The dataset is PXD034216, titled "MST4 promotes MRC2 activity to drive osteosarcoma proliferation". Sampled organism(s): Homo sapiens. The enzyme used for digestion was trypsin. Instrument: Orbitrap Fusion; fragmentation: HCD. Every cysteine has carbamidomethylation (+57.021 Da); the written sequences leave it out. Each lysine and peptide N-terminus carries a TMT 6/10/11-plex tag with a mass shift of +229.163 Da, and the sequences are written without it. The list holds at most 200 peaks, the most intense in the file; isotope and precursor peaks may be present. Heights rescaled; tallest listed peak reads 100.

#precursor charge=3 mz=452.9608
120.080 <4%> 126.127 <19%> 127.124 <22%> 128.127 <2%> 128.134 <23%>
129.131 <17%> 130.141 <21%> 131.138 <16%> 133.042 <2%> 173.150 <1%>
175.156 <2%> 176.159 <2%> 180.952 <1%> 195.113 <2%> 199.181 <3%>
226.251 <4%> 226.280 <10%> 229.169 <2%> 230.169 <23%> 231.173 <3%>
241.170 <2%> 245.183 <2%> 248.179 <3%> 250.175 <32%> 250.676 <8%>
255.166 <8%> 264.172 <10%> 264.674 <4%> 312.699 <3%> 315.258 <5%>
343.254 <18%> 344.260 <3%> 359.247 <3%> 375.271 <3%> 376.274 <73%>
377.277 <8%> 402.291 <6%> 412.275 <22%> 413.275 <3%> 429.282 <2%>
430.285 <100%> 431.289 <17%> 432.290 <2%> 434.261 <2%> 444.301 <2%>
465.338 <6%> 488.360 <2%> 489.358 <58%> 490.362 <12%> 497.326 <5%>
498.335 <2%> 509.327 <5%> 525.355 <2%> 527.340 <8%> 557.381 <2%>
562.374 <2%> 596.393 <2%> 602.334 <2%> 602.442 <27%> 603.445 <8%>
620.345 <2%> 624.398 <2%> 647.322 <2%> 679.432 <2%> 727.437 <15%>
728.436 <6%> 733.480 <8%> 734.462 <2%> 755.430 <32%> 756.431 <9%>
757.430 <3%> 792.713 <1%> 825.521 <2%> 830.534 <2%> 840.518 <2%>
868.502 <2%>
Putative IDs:
1. LSPPMLLK [almost certain, 99%]
PTMs: only the fixed ones | Chemical formula: C58[13C]8H115N11[15N]2O14S | Precursor mass error: -0.8 ppm | Backbone bonds with an ion: 7 of 7 | Organism: Homo sapiens | Observed mass: 1355.861 Da | Residues whose order the peaks leave open: none
Ion assignments:
- 376.274: y1+
- 489.358: y2+
- 245.183: y2++
- 602.442: y3+
- 733.480: y4+
- 830.534: y5+
- 343.254: b1+
- 430.285: b2+
- 527.340: b3+
- 755.430: b5+
- 359.247: y1-NH3+
- 412.275: b2-H2O+
- 509.327: b3-H2O+
- 315.258: a1+
- 402.291: a2+
- 727.437: a5+
- 195.113: int(PP)
- 230.169: whole tag
- 126.127: reporter ion
- 127.124: reporter ion
- 128.127: reporter ion
- 128.134: reporter ion
- 129.131: reporter ion
- 130.141: reporter ion
- 131.138: reporter ion
- 231.173: whole tag M+1
- 344.260: b1+ M+1
- 377.277: y1+ M+1
- 413.275: b2-H2O+ M+1
- 431.289: b2+ M+1
- 432.290: b2+ M+2
- 490.362: y2+ M+1
- 603.445: y3+ M+1
- 728.436: a5+ M+1
- 756.431: b5+ M+1
- 757.430: b5+ M+2